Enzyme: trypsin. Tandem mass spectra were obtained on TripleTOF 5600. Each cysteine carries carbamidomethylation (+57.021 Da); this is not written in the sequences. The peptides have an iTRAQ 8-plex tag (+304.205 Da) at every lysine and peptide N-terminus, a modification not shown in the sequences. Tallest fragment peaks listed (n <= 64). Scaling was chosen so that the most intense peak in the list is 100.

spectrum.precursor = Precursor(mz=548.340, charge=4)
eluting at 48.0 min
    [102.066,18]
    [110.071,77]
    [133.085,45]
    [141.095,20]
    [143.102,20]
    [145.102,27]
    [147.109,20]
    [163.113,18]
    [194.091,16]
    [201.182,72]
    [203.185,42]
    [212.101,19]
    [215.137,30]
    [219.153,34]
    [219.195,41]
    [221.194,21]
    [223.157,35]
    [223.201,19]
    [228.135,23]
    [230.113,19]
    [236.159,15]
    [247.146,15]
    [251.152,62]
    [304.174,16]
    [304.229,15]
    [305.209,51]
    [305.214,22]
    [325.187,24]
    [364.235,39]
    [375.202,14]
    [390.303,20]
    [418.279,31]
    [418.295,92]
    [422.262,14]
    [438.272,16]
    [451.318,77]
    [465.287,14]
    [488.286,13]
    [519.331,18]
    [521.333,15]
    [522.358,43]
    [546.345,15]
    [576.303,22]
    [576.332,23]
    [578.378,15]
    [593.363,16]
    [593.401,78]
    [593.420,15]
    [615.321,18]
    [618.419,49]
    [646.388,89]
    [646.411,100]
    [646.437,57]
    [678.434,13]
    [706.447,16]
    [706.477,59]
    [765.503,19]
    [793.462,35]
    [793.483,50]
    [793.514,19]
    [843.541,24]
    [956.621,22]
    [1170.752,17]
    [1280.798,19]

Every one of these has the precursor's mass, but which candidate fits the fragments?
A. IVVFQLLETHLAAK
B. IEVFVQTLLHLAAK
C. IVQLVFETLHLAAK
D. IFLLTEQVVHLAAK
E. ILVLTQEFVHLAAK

B
Matched b and y ions per candidate: 6 for A, 10 for B, 7 for C, 7 for D and 6 for E.

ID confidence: 0.99
Ions assigned: {"y(1)": 451.318, "y(2)": 522.358, "y(3)": 593.401, "y(4)": 706.477, "y(5)": 843.541, "y(6)": 956.621, "y(8)": 1170.752, "b(1)": 418.295, "b(3)": 646.411, "b(4)": 793.483, "y(9)-H2O": 1280.798, "a(1)": 390.303, "a(3)": 618.419, "LLH internal": 364.235, "FVQ internal": 375.202, "H immonium": 110.071, "tag ion": 305.214}